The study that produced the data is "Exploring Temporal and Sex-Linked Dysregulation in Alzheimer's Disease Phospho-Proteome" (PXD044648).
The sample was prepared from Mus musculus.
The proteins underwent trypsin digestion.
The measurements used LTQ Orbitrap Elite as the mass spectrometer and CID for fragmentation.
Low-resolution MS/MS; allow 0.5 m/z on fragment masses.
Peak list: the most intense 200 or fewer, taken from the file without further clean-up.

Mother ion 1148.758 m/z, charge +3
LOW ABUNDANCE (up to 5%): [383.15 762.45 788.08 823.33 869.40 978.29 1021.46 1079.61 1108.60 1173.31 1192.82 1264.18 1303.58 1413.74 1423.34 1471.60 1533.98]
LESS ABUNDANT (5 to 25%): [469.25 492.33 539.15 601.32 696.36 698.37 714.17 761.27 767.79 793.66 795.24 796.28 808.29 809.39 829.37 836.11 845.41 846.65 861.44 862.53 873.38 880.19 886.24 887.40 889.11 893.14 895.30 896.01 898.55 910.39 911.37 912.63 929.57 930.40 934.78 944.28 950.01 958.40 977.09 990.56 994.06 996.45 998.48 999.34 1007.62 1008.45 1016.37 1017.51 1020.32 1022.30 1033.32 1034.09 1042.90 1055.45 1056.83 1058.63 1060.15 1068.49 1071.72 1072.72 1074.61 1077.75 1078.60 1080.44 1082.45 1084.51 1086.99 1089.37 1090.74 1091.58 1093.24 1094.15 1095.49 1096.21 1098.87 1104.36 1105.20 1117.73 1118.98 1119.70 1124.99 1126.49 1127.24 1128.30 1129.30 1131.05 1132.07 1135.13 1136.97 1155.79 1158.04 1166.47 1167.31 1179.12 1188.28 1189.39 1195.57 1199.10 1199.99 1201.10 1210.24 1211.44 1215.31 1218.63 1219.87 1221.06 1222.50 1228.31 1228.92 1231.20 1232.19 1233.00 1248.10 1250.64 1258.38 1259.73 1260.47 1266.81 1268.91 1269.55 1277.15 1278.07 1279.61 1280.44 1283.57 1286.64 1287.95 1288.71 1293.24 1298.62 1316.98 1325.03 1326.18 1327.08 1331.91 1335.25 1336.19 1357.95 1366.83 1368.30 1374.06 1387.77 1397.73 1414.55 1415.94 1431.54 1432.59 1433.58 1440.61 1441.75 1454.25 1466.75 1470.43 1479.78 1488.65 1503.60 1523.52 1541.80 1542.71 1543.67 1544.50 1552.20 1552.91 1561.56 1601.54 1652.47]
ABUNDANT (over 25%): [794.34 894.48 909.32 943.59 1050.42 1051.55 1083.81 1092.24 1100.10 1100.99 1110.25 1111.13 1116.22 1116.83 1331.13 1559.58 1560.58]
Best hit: ELVGDTGSQEGDNEQPS[+79.9663]GS[+79.9663]ETEEDPSAS[+79.9663]PQK
ID confidence: tentative
Runners-up: ELVGDTGSQEGDNEQPS[+79.9663]GSET[+79.9663]EEDPSAS[+79.9663]PQK [speculative]; ELVGDTGSQEGDNEQPSGS[+79.9663]ET[+79.9663]EEDPSAS[+79.9663]PQK [speculative]
Positional isomers that this scan does not fully resolve.
Measured neutral mass: 3443.252 Da
Peak identities (best match): 539.15 -> y4 | 696.36 -> y7-H3PO4 | 794.34 -> y7 | 795.24 -> y7 iso1 | 894.48 -> y16-H3PO4 2+ or y15 2+ | 909.32 -> y8 | 910.39 -> y8 iso1 | 943.59 -> y16 2+ | 998.48 -> b10-H2O or y17-H2O 2+ | 1007.62 -> y17 2+ | 1016.37 -> b10 | 1017.51 -> b10 iso1 | 1071.72 -> y18 2+ | 1090.74 -> b21-H3PO4 2+ | 1116.22 -> parent-H3PO4 3+ | 1167.31 -> y10 | 1215.31 -> y21 2+ | 1277.15 -> b24-H3PO4 2+ | 1326.18 -> b24 2+ | 1397.73 -> y12 | 1431.54 -> b14 | 1559.58 -> b15 | 1560.58 -> b15 iso1